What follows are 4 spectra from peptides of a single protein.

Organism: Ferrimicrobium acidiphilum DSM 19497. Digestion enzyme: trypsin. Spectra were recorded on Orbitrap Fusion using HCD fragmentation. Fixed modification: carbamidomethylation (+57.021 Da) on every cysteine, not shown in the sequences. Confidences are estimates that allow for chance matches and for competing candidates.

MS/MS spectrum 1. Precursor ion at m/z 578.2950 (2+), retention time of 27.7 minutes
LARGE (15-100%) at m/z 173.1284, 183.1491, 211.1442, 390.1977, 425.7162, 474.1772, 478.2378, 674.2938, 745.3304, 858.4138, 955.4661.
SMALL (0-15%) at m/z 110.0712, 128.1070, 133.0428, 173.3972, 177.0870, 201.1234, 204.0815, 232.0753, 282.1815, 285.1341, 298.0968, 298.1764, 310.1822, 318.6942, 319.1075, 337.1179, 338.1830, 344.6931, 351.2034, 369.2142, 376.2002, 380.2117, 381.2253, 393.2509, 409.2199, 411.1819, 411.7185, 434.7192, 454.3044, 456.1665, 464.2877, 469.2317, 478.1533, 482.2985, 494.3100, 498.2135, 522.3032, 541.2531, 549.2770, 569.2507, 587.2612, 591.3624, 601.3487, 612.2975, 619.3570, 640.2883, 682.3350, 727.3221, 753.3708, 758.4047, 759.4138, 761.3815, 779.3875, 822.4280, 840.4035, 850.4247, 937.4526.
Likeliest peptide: SIPLASLHCAS
Confidence in the match: 0.99
Alternative assignments: none
Ions assigned: 177.0870 = y2 | 337.1179 = y3 | 474.1772 = y4 | 587.2612 = y5 | 674.2938 = y6 | 745.3304 = y7 | 858.4138 = y8 | 955.4661 = y9 | 478.2378 = y9++ | 201.1234 = b2 | 298.1764 = b3 | 482.2985 = b5 | 319.1075 = y3-H2O | 456.1665 = y4-H2O | 569.2507 = y5-H2O | 727.3221 = y7-H2O | 840.4035 = y8-H2O | 937.4526 = y9-H2O | 469.2317 = y9-H2O++ | 393.2509 = b4-H2O | 464.2877 = b5-H2O | 173.1284 = a2 | 454.3044 = a5 | 183.1491 = IP-CO internal | 204.0815 = CA-CO internal | 211.1442 = IP internal | 232.0753 = CA internal | 282.1815 = PLA internal | 298.0968 = HC internal | 338.1830 = SLH internal | 369.2142 = PLAS internal | 409.2199 = ASLH internal | 411.1819 = LHC internal | 498.2135 = SLHC internal | 619.3570 = PLASLH internal | 110.0712 = imm H | 133.0428 = imm C(cam)

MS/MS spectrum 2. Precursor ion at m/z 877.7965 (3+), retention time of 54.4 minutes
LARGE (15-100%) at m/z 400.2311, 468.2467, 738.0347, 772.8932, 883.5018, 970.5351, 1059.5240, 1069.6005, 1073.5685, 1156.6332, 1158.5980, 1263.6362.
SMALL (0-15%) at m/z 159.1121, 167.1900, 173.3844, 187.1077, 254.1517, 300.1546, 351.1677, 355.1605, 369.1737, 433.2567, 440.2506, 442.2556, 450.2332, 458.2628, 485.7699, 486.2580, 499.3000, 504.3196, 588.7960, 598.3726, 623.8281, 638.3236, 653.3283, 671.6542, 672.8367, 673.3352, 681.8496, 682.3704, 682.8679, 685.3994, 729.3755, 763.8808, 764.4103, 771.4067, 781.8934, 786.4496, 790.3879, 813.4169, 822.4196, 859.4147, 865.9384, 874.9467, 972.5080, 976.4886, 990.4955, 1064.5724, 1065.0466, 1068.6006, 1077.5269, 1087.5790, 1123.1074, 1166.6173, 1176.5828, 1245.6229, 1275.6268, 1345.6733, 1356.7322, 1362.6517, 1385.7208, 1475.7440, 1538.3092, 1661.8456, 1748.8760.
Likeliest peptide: EGISVPSGHSGPAVSLSVSPTSVVPGAR
Confidence in the match: 0.99
Alternative assignments: none
Ions assigned: 400.2311 = y4 | 499.3000 = y5 | 598.3726 = y6 | 685.3994 = y7 | 786.4496 = y8 | 883.5018 = y9 | 442.2556 = y9++ | 970.5351 = y10 | 485.7699 = y10++ | 1069.6005 = y11 | 1156.6332 = y12 | 1356.7322 = y14 | 1073.5685 = y23++ | 1123.1074 = y24++ | 1166.6173 = y25++ | 300.1546 = b3 | 486.2580 = b5 | 1176.5828 = b13 | 588.7960 = b13++ | 1275.6268 = b14 | 638.3236 = b14++ | 1362.6517 = b15 | 681.8496 = b15++ | 1475.7440 = b16 | 781.8934 = b17++ | 1661.8456 = b18 | 1748.8760 = b19 | 874.9467 = b19++ | 433.2567 = y9-H2O++ | 972.5080 = y21-H2O++ | 1064.5724 = y23-H2O++ | 1065.0466 = y23-NH3++ | 369.1737 = b4-H2O | 468.2467 = b5-H2O | 672.8367 = b15-H2O++ | 729.3755 = b16-H2O++ | 772.8932 = b17-H2O++ | 822.4196 = b18-H2O++ | 865.9384 = b19-H2O++ | 458.2628 = a5 | 159.1121 = SV-CO internal | 187.1077 = SV internal | 254.1517 = VPG internal | 673.3352 = b15-H2O++ isotope

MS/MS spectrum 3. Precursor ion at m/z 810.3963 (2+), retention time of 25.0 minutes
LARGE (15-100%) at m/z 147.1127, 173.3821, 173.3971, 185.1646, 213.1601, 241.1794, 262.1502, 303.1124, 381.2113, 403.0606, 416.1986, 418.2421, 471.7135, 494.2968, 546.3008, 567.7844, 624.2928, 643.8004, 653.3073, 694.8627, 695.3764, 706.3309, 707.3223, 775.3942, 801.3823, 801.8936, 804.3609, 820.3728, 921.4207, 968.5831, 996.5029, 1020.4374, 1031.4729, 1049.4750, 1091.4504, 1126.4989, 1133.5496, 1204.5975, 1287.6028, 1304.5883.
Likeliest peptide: ACALAHGEGSTALSFK
Confidence in the match: 0.99
Alternative assignments: none
Ions assigned: 147.1127 = y1 | 381.2113 = y3 | 494.2968 = y4 | 996.5029 = y10 | 1133.5496 = y11 | 1204.5975 = y12 | 694.8627 = y14++ | 303.1124 = b3 | 416.1986 = b4 | 624.2928 = b6 | 1126.4989 = b12 | 801.3823 = precursor-H2O++ | 801.8936 = precursor-NH3++

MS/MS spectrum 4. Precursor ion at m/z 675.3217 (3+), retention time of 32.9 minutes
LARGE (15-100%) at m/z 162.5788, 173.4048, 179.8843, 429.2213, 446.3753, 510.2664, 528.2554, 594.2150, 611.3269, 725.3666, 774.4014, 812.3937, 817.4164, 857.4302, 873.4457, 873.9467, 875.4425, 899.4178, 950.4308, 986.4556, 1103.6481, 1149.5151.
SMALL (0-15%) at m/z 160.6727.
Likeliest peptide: HNLYFVTYSSSNTSTFR
Confidence in the match: 0.99
Alternative assignments: none
Ions assigned: 510.2664 = y4 | 611.3269 = y5 | 725.3666 = y6 | 812.3937 = y7 | 899.4178 = y8 | 986.4556 = y9 | 1149.5151 = y10 | 528.2554 = b4 | 774.4014 = b6 | 875.4425 = b7 | 857.4302 = b7-H2O | 429.2213 = b7-H2O++

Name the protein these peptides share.
Uncharacterized protein (FEAC_24340, A0A0D8FRA0).

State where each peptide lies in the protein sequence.
EGISVPSGHSGPAVSLSVSPTSVVPGAR (111-138), ACALAHGEGSTALSFK (221-236), HNLYFVTYSSSNTSTFR (656-672), SIPLASLHCAS (673-683).

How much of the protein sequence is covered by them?
They cover 11% of the protein, 72 of its 683 residues.